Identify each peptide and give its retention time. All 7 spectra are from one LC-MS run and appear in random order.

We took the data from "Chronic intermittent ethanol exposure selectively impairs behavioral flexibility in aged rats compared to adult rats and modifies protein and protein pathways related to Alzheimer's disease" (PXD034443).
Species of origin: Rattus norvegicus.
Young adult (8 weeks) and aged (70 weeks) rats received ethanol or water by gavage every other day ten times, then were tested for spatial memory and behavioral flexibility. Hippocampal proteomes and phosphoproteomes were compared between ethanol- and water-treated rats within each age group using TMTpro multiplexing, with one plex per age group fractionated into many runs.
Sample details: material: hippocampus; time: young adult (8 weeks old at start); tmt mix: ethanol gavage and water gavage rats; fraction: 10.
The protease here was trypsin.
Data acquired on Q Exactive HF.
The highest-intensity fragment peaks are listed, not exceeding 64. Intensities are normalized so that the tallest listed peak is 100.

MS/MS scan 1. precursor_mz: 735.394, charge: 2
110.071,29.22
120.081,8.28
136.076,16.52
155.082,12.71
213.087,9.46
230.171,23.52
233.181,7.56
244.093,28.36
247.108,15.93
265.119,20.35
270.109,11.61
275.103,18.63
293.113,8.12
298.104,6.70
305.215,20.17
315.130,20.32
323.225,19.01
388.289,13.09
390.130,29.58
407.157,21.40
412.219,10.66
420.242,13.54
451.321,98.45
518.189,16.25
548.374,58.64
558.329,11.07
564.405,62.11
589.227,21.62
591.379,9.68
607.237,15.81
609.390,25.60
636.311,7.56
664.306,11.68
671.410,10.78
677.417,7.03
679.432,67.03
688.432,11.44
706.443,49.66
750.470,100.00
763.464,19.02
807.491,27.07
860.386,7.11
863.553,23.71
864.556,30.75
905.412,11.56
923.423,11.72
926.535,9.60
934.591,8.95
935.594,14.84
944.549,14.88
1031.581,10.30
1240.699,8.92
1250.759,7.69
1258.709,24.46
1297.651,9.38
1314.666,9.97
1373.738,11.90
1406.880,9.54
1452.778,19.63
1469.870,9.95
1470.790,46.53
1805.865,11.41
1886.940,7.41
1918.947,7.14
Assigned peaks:
451.321  y1
564.405  y2
679.432  y3
750.470  y4
863.553  y5
934.591  y6
293.113  b2
607.237  b5
275.103  b2-H2O
390.130  b3-H2O
518.189  b4-H2O
589.227  b5-H2O
265.119  a2
315.130  int. DQA
407.157  int. YDQ
136.076  immonium Y
305.215  tag ion
Putative peptide: EYDQALADLK(+304.21), 99%
Retention time: 64.4 min

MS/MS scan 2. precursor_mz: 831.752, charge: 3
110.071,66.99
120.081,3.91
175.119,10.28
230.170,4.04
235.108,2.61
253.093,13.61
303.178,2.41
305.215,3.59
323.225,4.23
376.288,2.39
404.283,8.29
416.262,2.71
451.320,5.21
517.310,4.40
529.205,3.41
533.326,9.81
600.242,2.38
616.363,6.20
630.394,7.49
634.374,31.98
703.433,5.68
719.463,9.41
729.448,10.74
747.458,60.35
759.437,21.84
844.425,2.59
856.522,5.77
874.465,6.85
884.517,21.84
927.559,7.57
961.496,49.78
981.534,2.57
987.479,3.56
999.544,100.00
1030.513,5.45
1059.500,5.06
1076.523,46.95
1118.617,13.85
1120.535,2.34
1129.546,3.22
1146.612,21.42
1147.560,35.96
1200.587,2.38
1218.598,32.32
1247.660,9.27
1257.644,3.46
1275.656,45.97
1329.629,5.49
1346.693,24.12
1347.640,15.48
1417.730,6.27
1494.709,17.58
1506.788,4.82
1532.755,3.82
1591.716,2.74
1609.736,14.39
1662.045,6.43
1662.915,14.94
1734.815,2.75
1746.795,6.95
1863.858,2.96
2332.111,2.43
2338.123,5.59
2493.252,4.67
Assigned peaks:
175.119  y1
303.178  y2
416.262  y3
517.310  y4
630.394  y5
759.437  y6
874.465  y7
961.496  y8
1076.523  y9
1147.560  y10
1218.598  y11
1347.640  y12
1494.709  y13
1609.736  y14
1746.795  y15
404.283  b1
533.326  b2
634.374  b3
747.458  b4
884.517  b5
999.544  b6
1146.612  b7
1275.656  b8
1346.693  b9
1417.730  b10
1532.755  b11
1734.815  b13
1863.858  b14
1059.500  y9-NH3
1129.546  y10-H2O
1200.587  y11-H2O
1329.629  y12-H2O
1591.716  y14-H2O
616.363  b3-H2O
729.448  b4-H2O
981.534  b6-H2O
1257.644  b8-H2O
376.288  a1
719.463  a4
856.522  a5
1118.617  a7
1247.660  a8
2493.252  p
253.093  int. HD
529.205  int. HDFE
110.071  immonium H
120.081  immonium F
305.215  tag ion
Putative peptide: (+304.21)-VETLHDFEAAN(+0.98)SDELTLQR, 99%
Retention time: 74.4 min

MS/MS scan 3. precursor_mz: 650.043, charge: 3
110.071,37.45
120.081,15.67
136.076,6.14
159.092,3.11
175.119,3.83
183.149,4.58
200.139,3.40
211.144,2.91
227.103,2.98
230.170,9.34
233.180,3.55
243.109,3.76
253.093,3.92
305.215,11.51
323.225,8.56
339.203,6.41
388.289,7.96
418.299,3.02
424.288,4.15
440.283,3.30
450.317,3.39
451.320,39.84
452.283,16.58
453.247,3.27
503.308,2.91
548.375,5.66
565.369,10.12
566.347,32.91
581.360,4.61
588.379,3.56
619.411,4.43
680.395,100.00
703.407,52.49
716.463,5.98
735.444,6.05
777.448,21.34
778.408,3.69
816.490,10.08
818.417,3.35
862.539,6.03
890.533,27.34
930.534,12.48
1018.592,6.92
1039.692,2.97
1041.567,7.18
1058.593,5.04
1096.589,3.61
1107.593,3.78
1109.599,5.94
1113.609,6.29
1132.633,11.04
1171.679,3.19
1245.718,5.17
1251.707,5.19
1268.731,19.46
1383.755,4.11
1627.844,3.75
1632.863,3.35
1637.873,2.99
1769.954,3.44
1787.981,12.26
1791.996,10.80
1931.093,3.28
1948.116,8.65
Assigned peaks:
451.320  y1
566.347  y2
703.407  y3
816.490  y4
930.534  y5
1058.593  y6
1171.679  y7
1268.731  y8
1383.755  y9
452.283  b1
565.369  b2
680.395  b3
777.448  b4
890.533  b5
1018.592  b6
1132.633  b7
1245.718  b8
1041.567  y6-NH3
1251.707  y8-NH3
424.288  a1
862.539  a5
1948.116  p
183.149  int. PL-CO
211.144  int. PL
243.109  int. QN
253.093  int. HD
339.203  int. PLQ
453.247  int. PLQN
110.071  immonium H
120.081  immonium F
305.215  tag ion
Putative peptide: (+304.21)-FIDPLQNLHDK(+304.21), 99%
Retention time: 75.8 min

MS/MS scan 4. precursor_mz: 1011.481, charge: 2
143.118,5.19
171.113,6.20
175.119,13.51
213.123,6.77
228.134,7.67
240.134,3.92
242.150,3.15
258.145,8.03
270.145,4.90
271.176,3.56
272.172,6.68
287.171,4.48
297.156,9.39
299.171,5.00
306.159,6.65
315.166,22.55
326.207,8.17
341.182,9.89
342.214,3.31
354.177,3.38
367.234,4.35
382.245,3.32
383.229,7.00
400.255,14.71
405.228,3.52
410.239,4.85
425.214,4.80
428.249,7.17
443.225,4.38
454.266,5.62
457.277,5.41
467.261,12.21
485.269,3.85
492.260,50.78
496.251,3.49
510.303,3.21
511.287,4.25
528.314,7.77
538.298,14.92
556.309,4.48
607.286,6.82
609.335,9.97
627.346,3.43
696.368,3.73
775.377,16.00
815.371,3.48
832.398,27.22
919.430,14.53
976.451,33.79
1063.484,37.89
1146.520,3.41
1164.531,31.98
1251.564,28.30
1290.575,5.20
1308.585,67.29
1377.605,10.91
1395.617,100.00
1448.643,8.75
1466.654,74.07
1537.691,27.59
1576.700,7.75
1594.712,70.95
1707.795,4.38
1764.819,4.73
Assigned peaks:
175.119  y1
306.159  y2
405.228  y3
492.260  y4
607.286  y5
775.377  y7
832.398  y8
919.430  y9
976.451  y10
1063.484  y11
1164.531  y12
1251.564  y13
1308.585  y14
1395.617  y15
1466.654  y16
1537.691  y17
1594.712  y18
1707.795  y19
1764.819  y20
258.145  b3
315.166  b4
428.249  b5
485.269  b6
556.309  b7
627.346  b8
815.371  y8-NH3
1146.520  y12-H2O
1290.575  y14-H2O
1377.605  y15-H2O
1448.643  y16-H2O
1576.700  y18-H2O
240.134  b3-H2O
297.156  b4-H2O
410.239  b5-H2O
467.261  b6-H2O
538.298  b7-H2O
609.335  b8-H2O
696.368  b9-H2O
287.171  a4
400.255  a5
457.277  a6
528.314  a7
143.118  int. GL-CO
171.113  int. GL
228.134  int. GLG
242.150  int. LGA
299.171  int. GLGA
Putative peptide: SGLGLGAASGSTSGSGPADSVMR, 99%
Retention time: 56.2 min

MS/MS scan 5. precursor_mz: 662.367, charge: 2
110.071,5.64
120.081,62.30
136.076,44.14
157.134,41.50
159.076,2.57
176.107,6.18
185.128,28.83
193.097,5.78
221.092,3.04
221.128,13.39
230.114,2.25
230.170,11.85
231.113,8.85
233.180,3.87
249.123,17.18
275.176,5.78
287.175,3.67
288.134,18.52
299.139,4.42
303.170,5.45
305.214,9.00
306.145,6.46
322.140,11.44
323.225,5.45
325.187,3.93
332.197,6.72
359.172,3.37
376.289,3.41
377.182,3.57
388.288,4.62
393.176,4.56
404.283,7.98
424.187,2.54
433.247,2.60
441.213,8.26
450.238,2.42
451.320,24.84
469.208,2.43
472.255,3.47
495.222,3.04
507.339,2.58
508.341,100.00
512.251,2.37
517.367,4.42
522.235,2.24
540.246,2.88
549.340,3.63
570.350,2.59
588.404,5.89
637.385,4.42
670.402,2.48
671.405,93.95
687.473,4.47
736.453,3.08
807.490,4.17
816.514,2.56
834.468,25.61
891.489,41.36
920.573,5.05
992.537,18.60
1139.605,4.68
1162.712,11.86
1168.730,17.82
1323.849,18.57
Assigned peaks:
451.320  y1
508.341  y2
671.405  y3
834.468  y4
891.489  y5
992.537  y6
1139.605  y7
185.128  b2
332.197  b3
433.247  b4
472.255  b5-H2O
157.134  a2
159.076  int. TG
193.097  int. GY-CO
221.092  int. GY
221.128  int. FT-CO
231.113  int. FT-H2O
249.123  int. FT
288.134  int. FTG-H2O
306.145  int. FTG
322.140  int. TGY
469.208  int. FTGY
120.081  immonium F
136.076  immonium Y
305.214  tag ion
Putative peptide: AIFTGYYGK(+304.21), 99%
Retention time: 60.7 min

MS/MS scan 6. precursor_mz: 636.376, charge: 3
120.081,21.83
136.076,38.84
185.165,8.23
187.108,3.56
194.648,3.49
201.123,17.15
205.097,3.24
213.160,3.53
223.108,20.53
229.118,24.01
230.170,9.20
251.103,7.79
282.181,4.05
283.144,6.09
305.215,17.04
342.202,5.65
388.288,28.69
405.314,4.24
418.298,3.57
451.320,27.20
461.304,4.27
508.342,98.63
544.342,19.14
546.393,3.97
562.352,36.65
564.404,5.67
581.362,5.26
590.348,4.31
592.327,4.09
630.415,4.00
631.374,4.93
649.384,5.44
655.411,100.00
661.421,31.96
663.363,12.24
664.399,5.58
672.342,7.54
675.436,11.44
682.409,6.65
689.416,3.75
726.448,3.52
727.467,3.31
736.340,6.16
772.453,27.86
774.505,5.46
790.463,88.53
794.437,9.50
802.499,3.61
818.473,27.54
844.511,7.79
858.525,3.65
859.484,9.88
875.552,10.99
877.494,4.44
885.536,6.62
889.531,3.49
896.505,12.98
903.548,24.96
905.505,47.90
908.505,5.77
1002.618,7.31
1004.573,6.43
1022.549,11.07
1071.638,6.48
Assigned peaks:
451.320  y1
508.342  y2
655.411  y3
818.473  y4
905.505  y5
1004.573  y6
889.531  y10++
562.352  b2
675.436  b3
790.463  b4
903.548  b5
1002.618  b6
544.342  b2-H2O
772.453  b4-H2O
885.536  b5-H2O
1071.638  b7-H2O
875.552  a5
185.165  int. LV-CO
187.108  int. VS
201.123  int. LD-CO
205.097  int. FG
213.160  int. LV
223.108  int. SY-CO
229.118  int. LD
251.103  int. SY
342.202  int. LDL
546.393  int. K(+304.21)L
661.421  int. K(+304.21)LD
774.505  int. K(+304.21)LDL
120.081  immonium F
136.076  immonium Y
305.215  tag ion
Putative peptide: EK(+304.21)LDLVSYFGK(+304.21), 99%
Retention time: 78.7 min

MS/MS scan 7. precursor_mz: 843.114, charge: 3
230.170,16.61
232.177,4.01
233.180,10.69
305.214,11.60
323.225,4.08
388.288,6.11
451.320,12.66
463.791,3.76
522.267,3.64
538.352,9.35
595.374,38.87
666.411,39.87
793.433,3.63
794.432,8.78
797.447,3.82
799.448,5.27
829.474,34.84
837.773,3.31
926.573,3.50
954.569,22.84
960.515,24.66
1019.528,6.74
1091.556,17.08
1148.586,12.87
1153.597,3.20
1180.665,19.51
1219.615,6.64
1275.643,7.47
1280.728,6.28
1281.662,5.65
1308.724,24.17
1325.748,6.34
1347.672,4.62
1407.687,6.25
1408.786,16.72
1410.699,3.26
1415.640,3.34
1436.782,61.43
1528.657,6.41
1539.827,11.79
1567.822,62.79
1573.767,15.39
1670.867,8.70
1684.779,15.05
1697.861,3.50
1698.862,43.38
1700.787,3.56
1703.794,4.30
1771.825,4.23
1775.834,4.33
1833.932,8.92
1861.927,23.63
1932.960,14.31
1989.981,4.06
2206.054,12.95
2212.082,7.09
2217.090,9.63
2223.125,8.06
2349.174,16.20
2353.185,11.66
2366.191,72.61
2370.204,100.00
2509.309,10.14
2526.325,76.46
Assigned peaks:
451.320  y1
538.352  y2
595.374  y3
666.411  y4
829.474  y5
960.515  y6
1091.556  y7
1219.615  y8
1347.672  y9
1573.767  y11
522.267  b2
954.569  b3
1180.665  b5
1308.724  b6
1436.782  b7
1567.822  b8
1698.862  b9
1861.927  b10
1932.960  b11
1989.981  b12
926.573  a3
1280.728  a6
1408.786  a7
1539.827  a8
1670.867  a9
1833.932  a10
305.214  tag ion
Putative peptide: (+304.21)-GC(+57.02)K(+304.21)PEQQMMYAGSK(+304.21), 99%
Retention time: 49.3 min